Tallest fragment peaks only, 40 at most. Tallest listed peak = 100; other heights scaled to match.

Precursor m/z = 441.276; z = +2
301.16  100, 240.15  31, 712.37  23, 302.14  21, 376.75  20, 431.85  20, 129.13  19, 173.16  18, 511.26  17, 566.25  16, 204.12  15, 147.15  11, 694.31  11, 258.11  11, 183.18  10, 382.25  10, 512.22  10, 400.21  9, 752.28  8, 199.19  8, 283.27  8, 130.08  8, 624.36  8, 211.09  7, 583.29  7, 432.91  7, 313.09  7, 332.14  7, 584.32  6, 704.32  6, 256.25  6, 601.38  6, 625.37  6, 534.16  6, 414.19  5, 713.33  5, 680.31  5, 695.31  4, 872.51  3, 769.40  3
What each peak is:
ion	m/z
y1 +K	147.15
y2 +G	204.12
y3 +P	301.16
y4 +I	414.19
y5 +P	511.26
y5^2	256.25
y6 +L	624.36
b3 +GSI	258.11
y1-H2O	129.13
y3-H2O	283.27
b3-H2O	240.15
Proposed peptides:
1. GSILPIPGK (confidence 0.99)
Molecular formula: C41H72N10O11
Intensity explained: 45%
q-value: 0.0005
Protein's organism: Xenopus laevis
Residues whose order the peaks leave open: G1-I3

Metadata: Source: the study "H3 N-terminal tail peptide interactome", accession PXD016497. This sample is of Xenopus laevis origin. Recorded for this sample: material: egg extract; extract: biotinylated H3.3 N-terminal tail peptide pull-down, streptavidin beads. Digest: trypsin. Mass spectrometer Orbitrap Fusion, fragmentation HCD. The fragment scans are low resolution (about ±0.5 m/z).